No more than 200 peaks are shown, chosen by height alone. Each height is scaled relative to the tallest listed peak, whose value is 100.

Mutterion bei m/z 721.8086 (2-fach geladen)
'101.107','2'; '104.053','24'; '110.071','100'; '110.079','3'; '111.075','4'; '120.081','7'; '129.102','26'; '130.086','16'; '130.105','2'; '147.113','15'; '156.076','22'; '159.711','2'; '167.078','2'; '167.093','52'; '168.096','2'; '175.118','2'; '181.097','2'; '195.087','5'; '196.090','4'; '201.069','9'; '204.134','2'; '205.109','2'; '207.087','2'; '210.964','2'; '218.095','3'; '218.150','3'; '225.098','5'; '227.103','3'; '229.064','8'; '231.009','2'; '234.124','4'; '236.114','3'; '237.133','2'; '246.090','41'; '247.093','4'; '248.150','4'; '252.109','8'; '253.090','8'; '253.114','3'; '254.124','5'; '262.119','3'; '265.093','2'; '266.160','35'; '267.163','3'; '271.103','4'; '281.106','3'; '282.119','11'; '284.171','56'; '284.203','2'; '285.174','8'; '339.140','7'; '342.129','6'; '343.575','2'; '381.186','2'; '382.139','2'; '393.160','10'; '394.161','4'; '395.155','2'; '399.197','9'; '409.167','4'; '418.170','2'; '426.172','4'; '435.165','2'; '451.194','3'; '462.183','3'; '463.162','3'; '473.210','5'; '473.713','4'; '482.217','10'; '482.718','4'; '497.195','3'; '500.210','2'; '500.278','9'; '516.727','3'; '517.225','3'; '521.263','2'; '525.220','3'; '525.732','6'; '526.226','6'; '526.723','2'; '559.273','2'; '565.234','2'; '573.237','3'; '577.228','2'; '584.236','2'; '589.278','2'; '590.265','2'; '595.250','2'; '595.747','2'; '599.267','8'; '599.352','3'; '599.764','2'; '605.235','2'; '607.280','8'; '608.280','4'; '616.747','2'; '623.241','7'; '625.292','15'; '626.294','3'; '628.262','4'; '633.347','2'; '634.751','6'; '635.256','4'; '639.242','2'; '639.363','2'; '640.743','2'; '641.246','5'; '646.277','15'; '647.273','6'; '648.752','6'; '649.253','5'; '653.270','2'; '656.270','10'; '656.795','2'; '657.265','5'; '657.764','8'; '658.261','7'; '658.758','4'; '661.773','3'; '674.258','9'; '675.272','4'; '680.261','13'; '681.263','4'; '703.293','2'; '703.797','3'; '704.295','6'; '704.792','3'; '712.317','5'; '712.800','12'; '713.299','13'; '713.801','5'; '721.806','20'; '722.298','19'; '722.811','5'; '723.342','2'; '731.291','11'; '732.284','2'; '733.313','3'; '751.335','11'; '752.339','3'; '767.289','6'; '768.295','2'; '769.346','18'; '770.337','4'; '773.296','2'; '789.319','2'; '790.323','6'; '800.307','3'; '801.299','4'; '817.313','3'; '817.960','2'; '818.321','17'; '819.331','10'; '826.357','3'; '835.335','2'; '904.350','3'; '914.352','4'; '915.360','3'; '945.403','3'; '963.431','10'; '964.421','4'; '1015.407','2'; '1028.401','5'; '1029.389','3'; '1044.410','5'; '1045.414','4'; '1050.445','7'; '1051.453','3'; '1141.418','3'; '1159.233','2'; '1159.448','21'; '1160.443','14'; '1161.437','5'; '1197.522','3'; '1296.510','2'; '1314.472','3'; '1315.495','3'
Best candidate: MNFSH(cam)GSPEDHK
Reliability: moderate, 75%
Runners-up: none in contention
Labelled peaks:
ion	m/z
y1	147.11
y2	284.17
y3	399.20
y5	625.29
y6	712.32
y7	769.35
y8	963.43
y8++	482.22
y9	1050.45
y9++	525.73
y10	1197.52
y10++	599.27
b2	246.09
b3	393.16
b6	731.29
b7	818.32
b9	1044.41
b10	1159.45
b11	1296.51
b11++	648.75
y1-H2O	129.10
y1-NH3	130.09
y2-H2O	266.16
y3-H2O	381.19
y5-H2O	607.28
y7-H2O	751.34
y8-H2O++	473.21
y9-H2O++	516.73
y9-NH3++	517.23
y10-H2O++	590.27
b2-NH3	229.06
b4-H2O	462.18
b4-NH3	463.16
b7-H2O	800.31
b7-NH3	801.30
a2	218.10
a6	703.29
a7	790.32
precursor-H2O++	712.80
precursor-NH3++	713.30
precursor++	721.81
int(PE)	227.10
int(NF-CO)	234.12
int(H(cam)G)	252.11
int(SH(cam)-CO)	254.12
int(NF)	262.12
int(SH(cam))	282.12
int(SH(cam)G)	339.14
int(PED)	342.13
int(SH(cam)GS)	426.17
K immonium	101.11
M immonium	104.05
H immonium	110.07
F immonium	120.08
H immonium iso1	111.08
y1-H2O iso1	130.11
b2 iso1	247.09
int(H(cam)G) iso1	253.11
y2-H2O iso1	267.16
y2 iso1	285.17
b3 iso1	394.16
y8-H2O++ iso1	473.71
y8++ iso1	482.72
y10++ iso1	599.76
y5-H2O iso1	608.28
y5 iso1	626.29
b11++ iso1	649.25
precursor-NH3++ iso1	713.80
y7-H2O iso1	752.34
b7 iso1	819.33
b9 iso1	1045.41
y9 iso1	1051.45
b10 iso1	1160.44
b10 iso2	1161.44

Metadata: organism=Escherichia coli. The digest was prepared with trypsin. The spectra come from Q Exactive, and fragmentation was by HCD.